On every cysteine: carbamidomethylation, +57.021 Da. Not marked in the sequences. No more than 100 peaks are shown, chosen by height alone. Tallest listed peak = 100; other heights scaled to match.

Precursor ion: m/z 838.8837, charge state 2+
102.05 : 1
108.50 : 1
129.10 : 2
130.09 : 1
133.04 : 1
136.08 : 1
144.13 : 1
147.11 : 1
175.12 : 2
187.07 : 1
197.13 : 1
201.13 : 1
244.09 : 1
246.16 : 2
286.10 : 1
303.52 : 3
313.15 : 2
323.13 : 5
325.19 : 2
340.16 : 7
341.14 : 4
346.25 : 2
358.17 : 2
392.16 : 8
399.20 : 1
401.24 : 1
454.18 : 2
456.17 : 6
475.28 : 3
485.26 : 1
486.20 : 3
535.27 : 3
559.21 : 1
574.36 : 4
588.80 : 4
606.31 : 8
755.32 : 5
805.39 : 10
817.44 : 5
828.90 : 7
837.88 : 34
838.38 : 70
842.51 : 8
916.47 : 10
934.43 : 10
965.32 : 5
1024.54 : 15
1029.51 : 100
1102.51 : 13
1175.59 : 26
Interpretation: (pyro)-QGATCFPDDQVEAKK
Conf.: 99%
Elemental formula: C71H109N19O26S
Calculated mass: 1675.7512 Da
Bonds covered: 8 of 14
Neutral mass: 1675.753 Da
Stretches of unproven order: Q1-T4, P7-D8, D9-Q10, A13-K14
Ions assigned: E immonium 102.05 | y1-H2O 129.10 | y1-NH3 130.09 | C(cam) immonium 133.04 | y1 147.11 | int(DQ) 244.09 | b4-H2O 323.13 | b4 341.14 | y3 346.25 | int(PDDQ) 456.17 | y4 475.28 | y5 574.36 | y10++ 588.80 | y7 817.44 | y9 1029.51

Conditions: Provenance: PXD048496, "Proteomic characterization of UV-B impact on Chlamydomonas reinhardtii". Sample organism: Chlamydomonas reinhardtii. Experimental condition: material: cells, membrane-enriched pellet; treatment: control (UV-B blocked); time: 16 h; medium: High Salt Medium. Digestion: trypsin. Mass spectrometer: Q Exactive HF.